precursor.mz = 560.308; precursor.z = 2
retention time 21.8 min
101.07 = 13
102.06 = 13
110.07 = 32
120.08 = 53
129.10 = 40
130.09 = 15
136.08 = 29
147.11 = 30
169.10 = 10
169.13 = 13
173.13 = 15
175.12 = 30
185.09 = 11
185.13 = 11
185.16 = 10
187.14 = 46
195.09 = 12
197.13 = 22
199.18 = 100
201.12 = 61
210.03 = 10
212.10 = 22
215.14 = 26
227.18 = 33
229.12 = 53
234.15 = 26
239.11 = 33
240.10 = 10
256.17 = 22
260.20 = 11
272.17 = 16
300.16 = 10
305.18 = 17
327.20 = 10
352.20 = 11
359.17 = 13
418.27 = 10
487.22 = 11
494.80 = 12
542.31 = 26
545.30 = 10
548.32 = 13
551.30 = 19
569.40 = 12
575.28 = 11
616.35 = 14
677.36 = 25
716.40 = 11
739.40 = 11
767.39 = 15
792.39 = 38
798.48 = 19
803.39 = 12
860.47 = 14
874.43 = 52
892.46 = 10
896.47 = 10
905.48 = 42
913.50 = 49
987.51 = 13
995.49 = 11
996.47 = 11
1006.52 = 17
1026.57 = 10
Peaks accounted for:
* 175.12 = y1
* 272.17 = y2
* 548.32 = y4
* 677.36 = y5
* 792.39 = y6
* 905.48 = y7
* 1006.52 = y8
* 215.14 = b2
* 197.13 = b2-H2O
* 187.14 = a2
* 551.30 = precursor-H2O²⁺
* 102.06 = immonium E
* 136.08 = immonium Y
Assignment: LTLDEYIPR
Probability correct: 99%
Not ruled out: none
Elemental formula: C51H82N12O16 | Calculated mass: 1118.5972 Da | Taxon: Vibrio cholerae | Observed mass: 1118.601 Da

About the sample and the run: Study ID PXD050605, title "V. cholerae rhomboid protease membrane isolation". The sample material stems from Vibrio cholerae O1 biovar El Tor str. N16961. Sample conditions: strain: N16961; material: membrane fraction; fraction: gel band 10. Digestion was done with trypsin. Measurements were performed with Orbitrap Fusion Lumos as the instrument.